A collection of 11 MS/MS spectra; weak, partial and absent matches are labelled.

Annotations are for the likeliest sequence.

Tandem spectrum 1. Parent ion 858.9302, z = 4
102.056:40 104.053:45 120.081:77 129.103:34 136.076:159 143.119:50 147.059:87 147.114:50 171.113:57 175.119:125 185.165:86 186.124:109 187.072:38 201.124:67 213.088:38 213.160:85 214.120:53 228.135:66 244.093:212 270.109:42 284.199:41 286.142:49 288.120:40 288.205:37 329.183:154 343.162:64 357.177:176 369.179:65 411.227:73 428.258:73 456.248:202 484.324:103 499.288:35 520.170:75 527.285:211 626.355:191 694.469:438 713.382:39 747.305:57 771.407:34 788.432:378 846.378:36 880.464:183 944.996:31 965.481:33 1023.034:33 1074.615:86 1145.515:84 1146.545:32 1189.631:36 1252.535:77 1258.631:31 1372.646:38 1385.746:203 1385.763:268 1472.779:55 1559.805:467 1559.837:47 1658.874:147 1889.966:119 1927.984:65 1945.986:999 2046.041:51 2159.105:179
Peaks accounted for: 175.119 (y1), 288.205 (y2), 484.324 (y4), 694.469 (y6), 1074.615 (y9), 1189.631 (y10), 1385.746 (y12), 1559.805 (y13), 1658.874 (y14), 880.464 (y15^2), 944.996 (y16^2), 1945.986 (y17), 1023.034 (y18^2), 2159.105 (y19), 1258.631 (y22^2), 244.093 (b3), 357.177 (b4), 456.248 (b5), 527.285 (b6), 626.355 (b7), 713.382 (b8), 771.407 (y13-H2O^2), 1927.984 (y17-H2O), 329.183 (a4), 499.288 (a6), 143.119 (internal-VA-CO), 171.113 (internal-VA), 185.165 (internal-LV-CO), 186.124 (internal-NV-CO), 187.072 (internal-GE), 201.124 (internal-TV), 213.088 (internal-DP), 213.160 (internal-LV), 214.120 (internal-NV), 228.135 (internal-IN), 270.109 (internal-GET-H2O), 284.199 (internal-LVA), 286.142 (internal-GDL), 288.120 (internal-GET), 343.162 (internal-DIN), 102.056 (imm E), 104.053 (imm M)
Sequences that fit:
- AGDLVAVSGM[+15.9949]EDINVGETVC[+71.0371]PVDHQDPLPVLR (0.90)

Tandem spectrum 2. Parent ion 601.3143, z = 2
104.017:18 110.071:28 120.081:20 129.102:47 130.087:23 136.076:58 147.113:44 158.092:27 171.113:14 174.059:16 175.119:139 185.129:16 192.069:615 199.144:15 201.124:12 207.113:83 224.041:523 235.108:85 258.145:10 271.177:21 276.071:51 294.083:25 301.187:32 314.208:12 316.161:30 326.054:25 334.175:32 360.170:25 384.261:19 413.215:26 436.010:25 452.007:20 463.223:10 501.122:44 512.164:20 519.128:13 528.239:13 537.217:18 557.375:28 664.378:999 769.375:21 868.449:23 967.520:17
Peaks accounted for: 147.113 (y1), 413.215 (y3), 528.239 (y4), 769.375 (y6), 868.449 (y7), 967.520 (y8), 235.108 (b2), 334.175 (b3), 129.102 (y1-H2O), 130.087 (y1-NH3), 258.145 (y2-H2O), 316.161 (b3-H2O), 207.113 (a2), 110.071 (imm H), 136.076 (imm Y)
Sequences that fit:
- AYVVLQN[+0.9840]HEK (0.85)
Residues whose order the peaks leave open: A1-Y2, L5-Q6, H8-E9

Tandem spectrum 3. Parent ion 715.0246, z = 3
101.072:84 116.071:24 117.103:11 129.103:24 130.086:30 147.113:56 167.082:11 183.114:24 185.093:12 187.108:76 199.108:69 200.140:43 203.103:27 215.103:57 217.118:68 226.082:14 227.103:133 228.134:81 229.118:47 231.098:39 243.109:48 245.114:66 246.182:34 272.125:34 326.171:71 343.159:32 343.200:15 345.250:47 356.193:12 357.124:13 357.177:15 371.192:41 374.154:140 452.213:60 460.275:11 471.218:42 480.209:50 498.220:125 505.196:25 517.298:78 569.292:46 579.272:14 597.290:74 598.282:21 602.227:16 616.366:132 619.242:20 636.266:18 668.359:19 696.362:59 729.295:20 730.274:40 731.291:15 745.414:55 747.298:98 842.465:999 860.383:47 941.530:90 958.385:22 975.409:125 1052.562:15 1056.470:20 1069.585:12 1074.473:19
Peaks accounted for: 147.113 (y1), 246.182 (y2), 345.250 (y3), 460.275 (y4), 517.298 (y5), 616.366 (y6), 745.414 (y7), 842.465 (y8), 941.530 (y9), 1069.585 (y10), 245.114 (b2), 374.154 (b3), 505.196 (b4), 619.242 (b5), 747.298 (b6), 860.383 (b7), 975.409 (b8), 1074.473 (b9), 129.103 (y1-H2O), 130.086 (y1-NH3), 1052.562 (y10-NH3), 227.103 (b2-H2O), 729.295 (b6-H2O), 730.274 (b6-NH3), 958.385 (b8-NH3), 1056.470 (b9-H2O), 217.118 (a2), 187.108 (internal-DV-CO), 200.140 (internal-VQ-CO), 215.103 (internal-DV), 228.134 (internal-VQ), 229.118 (internal-ID), 243.109 (internal-NQ), 272.125 (internal-VGD), 326.171 (internal-VPE), 343.159 (internal-DVQ), 356.193 (internal-NQI), 357.177 (internal-QID), 371.192 (internal-VGDV), 471.218 (internal-NQID), 498.220 (internal-PEVGD), 597.290 (internal-PEVGDV), 101.072 (imm Q)
Sequences that fit:
- TE[+14.0157]EMNQIDVQVPEVGDVVK (0.80)
- TEE[+14.0157]MNQIDVQVPEVGDVVK (0.05)

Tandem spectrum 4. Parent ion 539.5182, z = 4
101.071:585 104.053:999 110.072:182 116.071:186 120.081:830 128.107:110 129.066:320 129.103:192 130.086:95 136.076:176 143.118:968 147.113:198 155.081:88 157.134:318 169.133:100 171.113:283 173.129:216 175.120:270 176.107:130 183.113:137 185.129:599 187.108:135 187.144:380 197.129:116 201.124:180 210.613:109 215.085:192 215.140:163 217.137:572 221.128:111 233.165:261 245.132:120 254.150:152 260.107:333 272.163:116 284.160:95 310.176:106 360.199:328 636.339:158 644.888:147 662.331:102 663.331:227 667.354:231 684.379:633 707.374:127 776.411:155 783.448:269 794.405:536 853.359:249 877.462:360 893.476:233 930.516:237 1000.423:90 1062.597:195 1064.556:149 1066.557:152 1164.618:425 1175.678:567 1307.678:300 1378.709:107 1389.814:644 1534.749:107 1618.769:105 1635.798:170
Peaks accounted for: 175.120 (y1), 360.199 (y3), 684.379 (y6), 783.448 (y7), 930.516 (y8), 1534.749 (y13), 1635.798 (y14), 129.066 (b2), 260.107 (b3), 667.354 (y6-NH3), 1618.769 (y14-NH3), 101.071 (a2), 104.053 (imm M), 110.072 (imm H), 120.081 (imm F)
Sequences that fit:
- GAMLFTSHDHQFVQT[-18.0106]IANR (0.85)
Residues whose order the peaks leave open: G1-A2, L4-F5, S7-Q11, Q14-I16, A17-N18

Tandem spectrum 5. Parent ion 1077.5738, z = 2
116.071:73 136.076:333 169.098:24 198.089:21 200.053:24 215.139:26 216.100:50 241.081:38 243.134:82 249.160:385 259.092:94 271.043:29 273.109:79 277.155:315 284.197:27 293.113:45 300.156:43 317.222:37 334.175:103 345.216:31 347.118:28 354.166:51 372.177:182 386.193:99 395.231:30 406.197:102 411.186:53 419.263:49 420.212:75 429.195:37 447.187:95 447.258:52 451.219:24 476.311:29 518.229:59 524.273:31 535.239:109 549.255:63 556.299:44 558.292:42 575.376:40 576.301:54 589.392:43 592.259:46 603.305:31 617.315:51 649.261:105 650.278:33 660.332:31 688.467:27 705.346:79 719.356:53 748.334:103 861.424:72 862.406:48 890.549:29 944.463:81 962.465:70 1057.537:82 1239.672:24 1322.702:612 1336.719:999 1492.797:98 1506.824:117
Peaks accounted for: no assignments
Sequences that fit: unidentified

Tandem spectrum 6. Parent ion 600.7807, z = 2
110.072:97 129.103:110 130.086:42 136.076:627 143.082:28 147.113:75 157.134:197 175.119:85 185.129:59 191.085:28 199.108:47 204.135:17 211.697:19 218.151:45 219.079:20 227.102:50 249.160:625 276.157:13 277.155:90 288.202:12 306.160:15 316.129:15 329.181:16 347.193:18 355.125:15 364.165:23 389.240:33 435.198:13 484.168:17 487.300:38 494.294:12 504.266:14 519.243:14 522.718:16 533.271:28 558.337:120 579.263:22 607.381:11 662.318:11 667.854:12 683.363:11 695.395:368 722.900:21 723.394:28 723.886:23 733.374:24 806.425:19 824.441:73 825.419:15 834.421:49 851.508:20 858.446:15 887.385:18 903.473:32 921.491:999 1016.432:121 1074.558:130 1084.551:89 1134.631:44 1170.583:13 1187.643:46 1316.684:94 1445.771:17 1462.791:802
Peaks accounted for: 147.113 (y1), 218.151 (y2), 347.193 (y3), 533.271 (y4), 662.318 (y5), 887.385 (y8), 1016.432 (y9), 185.129 (b2), 129.103 (y1-H2O), 130.086 (y1-NH3), 329.181 (y3-H2O), 435.198 (y8-H2O^2), 157.134 (a2)
Sequences that fit:
- ALEGD[-18.0106]AEWEAK (0.25)
- ALE[-18.0106]GDAEWEAK (0.15)

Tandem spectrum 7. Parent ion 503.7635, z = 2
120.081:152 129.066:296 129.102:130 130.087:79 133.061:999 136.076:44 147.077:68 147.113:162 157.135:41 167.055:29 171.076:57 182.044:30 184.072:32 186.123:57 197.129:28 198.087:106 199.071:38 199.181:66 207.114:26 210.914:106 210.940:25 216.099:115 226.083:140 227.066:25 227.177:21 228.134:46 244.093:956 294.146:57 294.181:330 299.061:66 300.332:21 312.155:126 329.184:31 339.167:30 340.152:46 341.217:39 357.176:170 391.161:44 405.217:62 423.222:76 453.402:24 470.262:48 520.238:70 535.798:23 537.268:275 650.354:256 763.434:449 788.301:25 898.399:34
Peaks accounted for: 147.113 (y1), 294.181 (y2), 423.222 (y3), 537.268 (y4), 650.354 (y5), 763.434 (y6), 244.093 (b2), 357.176 (b3), 470.262 (b4), 129.102 (y1-H2O), 130.087 (y1-NH3), 405.217 (y3-H2O), 520.238 (y4-NH3), 226.083 (b2-H2O), 227.066 (b2-NH3), 339.167 (b3-H2O), 340.152 (b3-NH3), 216.099 (a2), 329.184 (a3), 199.181 (internal-LI-CO), 227.177 (internal-LI), 228.134 (internal-IN), 341.217 (internal-LIN), 391.161 (internal-NEF), 120.081 (imm F)
Sequences that fit:
- N[+0.9840]QLINEFK (0.85)
- NQ[+0.9840]LINEFK (0.15)
Residues whose order the peaks leave open: N1-Q2

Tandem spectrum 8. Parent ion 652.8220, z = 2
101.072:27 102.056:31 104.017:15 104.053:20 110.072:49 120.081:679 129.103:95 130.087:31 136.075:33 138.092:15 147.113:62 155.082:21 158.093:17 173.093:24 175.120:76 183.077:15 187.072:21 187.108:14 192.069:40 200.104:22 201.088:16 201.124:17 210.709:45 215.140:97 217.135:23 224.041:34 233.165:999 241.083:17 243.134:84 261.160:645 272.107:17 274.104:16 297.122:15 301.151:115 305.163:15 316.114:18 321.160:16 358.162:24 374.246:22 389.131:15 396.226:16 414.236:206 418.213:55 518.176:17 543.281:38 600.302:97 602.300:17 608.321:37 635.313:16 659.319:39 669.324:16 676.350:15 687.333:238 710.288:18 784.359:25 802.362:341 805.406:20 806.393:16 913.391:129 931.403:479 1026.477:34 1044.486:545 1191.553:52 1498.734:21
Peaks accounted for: 147.113 (y1), 301.151 (y3), 414.236 (y4), 543.281 (y5), 600.302 (y6), 687.333 (y7), 802.362 (y8), 931.403 (y9), 1044.486 (y10), 1191.553 (y11), 261.160 (b2), 374.246 (b3), 129.103 (y1-H2O), 130.087 (y1-NH3), 187.108 (y2-NH3), 396.226 (y4-H2O), 669.324 (y7-H2O), 913.391 (y9-H2O), 1026.477 (y10-H2O), 233.165 (a2), 187.072 (internal-GE), 215.140 (internal-IE-CO), 243.134 (internal-IE), 274.104 (internal-SGE), 358.162 (internal-IED), 389.131 (internal-EDSG), 102.056 (imm E), 120.081 (imm F)
Sequences that fit:
- LFIEDSGELN[-17.0265]GK (0.65)

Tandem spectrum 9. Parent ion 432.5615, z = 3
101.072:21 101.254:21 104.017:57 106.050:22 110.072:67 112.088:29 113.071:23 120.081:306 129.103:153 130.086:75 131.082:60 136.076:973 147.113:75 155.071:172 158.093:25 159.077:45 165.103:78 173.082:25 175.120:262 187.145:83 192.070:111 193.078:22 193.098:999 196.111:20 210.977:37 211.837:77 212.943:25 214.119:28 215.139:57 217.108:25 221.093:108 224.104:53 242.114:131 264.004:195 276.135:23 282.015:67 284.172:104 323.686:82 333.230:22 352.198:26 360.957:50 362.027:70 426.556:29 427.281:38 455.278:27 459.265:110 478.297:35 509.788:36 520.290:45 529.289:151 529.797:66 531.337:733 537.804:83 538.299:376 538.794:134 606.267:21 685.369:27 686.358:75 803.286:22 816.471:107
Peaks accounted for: 175.120 (y1), 531.337 (y4), 323.686 (y5^2), 352.198 (y6^2), 816.471 (y7), 459.265 (y8^2), 509.788 (y9^2), 538.299 (y10^2), 221.093 (b2), 158.093 (y1-NH3), 427.281 (y3-NH3), 686.358 (y6-NH3), 529.289 (y10-H2O^2), 193.098 (a2), 426.556 (prec-H2O^3), 131.082 (internal-GT-CO), 159.077 (internal-GT), 187.145 (internal-TL-CO), 215.139 (internal-TL), 112.088 (imm R-NH3), 136.076 (imm Y)
Sequences that fit:
- GYGTTLGN[+0.9840]SLRR (0.99)
Residues whose order the peaks leave open: G1-Y2, S9-R11

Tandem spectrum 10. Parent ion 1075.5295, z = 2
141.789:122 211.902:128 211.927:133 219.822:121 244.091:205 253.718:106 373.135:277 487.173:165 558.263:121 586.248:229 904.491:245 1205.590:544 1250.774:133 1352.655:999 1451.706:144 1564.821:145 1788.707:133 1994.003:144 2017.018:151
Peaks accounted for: no assignments
Sequences that fit: no peptide assigned

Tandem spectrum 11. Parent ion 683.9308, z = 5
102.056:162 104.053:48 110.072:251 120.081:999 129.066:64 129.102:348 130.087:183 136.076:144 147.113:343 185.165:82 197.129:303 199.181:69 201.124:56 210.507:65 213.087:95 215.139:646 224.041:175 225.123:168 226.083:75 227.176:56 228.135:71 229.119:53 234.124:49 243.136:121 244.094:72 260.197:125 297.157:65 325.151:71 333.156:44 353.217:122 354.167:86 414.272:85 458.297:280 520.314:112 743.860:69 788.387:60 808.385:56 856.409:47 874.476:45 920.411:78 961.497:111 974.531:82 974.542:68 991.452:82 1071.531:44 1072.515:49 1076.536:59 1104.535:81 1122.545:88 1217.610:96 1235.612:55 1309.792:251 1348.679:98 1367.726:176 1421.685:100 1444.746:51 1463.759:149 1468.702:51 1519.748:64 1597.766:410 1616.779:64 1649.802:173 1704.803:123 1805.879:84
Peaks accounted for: no assignments
Sequences that fit: none found

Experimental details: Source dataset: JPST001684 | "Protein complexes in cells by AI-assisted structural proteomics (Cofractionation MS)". Sampled organism(s): Bacillus subtilis subsp. subtilis str. 168. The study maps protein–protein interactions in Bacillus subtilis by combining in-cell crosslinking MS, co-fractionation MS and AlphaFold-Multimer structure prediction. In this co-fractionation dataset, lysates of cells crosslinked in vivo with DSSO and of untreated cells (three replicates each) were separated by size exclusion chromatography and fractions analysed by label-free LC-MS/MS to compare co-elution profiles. Proteolytic enzyme: trypsin. Acquisition instrument: Q Exactive.